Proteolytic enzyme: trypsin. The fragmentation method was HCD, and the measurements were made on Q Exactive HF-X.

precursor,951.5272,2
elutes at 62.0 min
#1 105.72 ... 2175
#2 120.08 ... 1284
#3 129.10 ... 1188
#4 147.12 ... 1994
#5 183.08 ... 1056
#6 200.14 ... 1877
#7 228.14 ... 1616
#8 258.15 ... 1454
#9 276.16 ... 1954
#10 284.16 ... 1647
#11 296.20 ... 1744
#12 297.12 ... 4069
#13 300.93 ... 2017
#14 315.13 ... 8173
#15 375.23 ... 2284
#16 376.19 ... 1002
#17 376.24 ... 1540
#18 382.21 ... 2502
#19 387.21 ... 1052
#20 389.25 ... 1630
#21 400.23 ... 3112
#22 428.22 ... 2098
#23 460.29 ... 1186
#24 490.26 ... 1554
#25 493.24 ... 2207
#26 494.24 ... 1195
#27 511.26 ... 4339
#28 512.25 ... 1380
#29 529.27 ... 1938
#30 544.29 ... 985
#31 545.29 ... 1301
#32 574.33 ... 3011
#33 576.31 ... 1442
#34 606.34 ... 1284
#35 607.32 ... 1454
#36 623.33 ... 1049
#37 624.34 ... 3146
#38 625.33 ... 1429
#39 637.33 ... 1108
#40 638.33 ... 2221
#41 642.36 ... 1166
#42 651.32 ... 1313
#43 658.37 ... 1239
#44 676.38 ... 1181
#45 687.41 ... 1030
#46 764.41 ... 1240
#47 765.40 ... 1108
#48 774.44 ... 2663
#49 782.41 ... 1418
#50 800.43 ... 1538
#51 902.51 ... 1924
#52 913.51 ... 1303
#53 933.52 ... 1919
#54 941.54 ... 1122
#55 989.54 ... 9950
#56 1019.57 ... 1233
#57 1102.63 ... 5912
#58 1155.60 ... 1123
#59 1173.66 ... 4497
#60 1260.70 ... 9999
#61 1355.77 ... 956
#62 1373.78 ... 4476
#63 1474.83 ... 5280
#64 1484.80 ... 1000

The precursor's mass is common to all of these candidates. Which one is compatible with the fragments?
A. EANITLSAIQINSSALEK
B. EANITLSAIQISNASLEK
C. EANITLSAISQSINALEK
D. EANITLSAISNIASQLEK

Candidate C. Tally of matched b and y ions: 14 for A, 13 for B, 17 for C and 14 for D.

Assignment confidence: 99%
Assigned peaks:
mz,ion
129.10,y1-H2O
147.12,y1
183.08,b2-H2O
200.14,internal-NI-CO
228.14,internal-NI
258.15,y2-H2O
276.16,y2
297.12,b3-H2O
315.13,b3
389.25,y3
400.23,a4
428.22,b4
460.29,y4
511.26,b5-H2O
512.25,b5-NH3
529.27,b5
574.33,y5
624.34,b6-H2O
625.33,b6-NH3
642.36,b6
687.41,y6
774.44,y7
782.41,b8-H2O
800.43,b8
902.51,y8
913.51,b9
989.54,y9
1102.63,y10
1173.66,y11
1260.70,y12
1355.77,y13-H2O
1373.78,y13
1474.83,y14